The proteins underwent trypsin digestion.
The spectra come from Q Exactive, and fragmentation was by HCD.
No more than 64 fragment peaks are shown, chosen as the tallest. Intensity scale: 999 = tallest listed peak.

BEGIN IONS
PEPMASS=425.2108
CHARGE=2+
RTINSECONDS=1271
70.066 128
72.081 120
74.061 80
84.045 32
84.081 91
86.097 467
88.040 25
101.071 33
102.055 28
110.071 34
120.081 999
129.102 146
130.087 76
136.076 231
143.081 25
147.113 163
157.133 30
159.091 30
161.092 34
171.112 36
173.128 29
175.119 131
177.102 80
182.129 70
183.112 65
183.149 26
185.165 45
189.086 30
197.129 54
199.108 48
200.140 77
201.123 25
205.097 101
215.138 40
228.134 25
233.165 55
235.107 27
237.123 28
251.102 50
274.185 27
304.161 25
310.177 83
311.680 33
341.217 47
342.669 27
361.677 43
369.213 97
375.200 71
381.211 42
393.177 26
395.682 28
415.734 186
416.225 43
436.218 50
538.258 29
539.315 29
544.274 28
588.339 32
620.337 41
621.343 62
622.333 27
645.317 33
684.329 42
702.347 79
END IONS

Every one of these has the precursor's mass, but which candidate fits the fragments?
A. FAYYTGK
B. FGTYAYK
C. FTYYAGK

Selected: B, FGTYAYK.

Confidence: 0.99
Fragment ions: 74.061 is imm. T; 84.081 is imm. K-NH3; 120.081 is imm. F; 129.102 is y1-H2O; 130.087 is y1-NH3; 136.076 is imm. Y; 147.113 is y1; 177.102 is a2; 205.097 is b2; 310.177 is y2; 342.669 is y6-H2O 2+; 381.211 is y3; 393.177 is internal GTYA; 544.274 is y4; 645.317 is y5; 684.329 is y6-H2O; 702.347 is y6